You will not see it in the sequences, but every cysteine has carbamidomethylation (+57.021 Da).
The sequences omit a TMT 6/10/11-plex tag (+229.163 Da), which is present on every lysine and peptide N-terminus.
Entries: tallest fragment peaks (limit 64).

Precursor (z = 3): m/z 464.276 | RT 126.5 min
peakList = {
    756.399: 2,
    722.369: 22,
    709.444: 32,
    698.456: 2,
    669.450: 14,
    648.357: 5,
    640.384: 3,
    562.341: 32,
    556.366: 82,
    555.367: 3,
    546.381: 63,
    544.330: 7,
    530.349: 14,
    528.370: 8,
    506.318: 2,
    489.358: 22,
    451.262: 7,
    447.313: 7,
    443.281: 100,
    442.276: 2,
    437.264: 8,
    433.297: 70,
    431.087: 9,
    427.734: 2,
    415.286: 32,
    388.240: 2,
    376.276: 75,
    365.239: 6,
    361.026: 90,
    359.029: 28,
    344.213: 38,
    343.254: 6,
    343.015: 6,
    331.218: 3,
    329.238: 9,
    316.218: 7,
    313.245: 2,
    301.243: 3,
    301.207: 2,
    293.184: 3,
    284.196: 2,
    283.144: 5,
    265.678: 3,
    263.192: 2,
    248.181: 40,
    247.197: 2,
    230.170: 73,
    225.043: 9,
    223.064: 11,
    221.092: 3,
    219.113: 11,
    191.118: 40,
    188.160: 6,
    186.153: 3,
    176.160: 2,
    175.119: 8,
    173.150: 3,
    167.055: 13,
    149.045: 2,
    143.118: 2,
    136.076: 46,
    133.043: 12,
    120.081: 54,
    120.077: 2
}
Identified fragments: 376.28: y1 | 433.30: y2 | 562.34: y3 | 722.37: y4 | 344.21: b1 | 443.28: b2 | 556.37: b3 | 669.45: b4 | 544.33: y3-H2O | 316.22: a1 | 415.29: a2 | 528.37: a3 | 133.04: C(cam) immonium | 230.17: whole tag
Top hit: NVLICEGK
Match probability: 0.99
Modified residues: only the fixed ones
Backbone bonds with an ion: 7 of 7
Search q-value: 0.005
Protein: Platelet-derived growth factor receptor beta (PDGFRB, P09619)
Protein's organism: Homo sapiens
Measured neutral mass: 1389.806 Da

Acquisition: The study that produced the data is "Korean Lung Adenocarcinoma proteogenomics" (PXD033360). The sample comes from Homo sapiens. The sample was digested using trypsin. Run on Q Exactive, fragmented with HCD.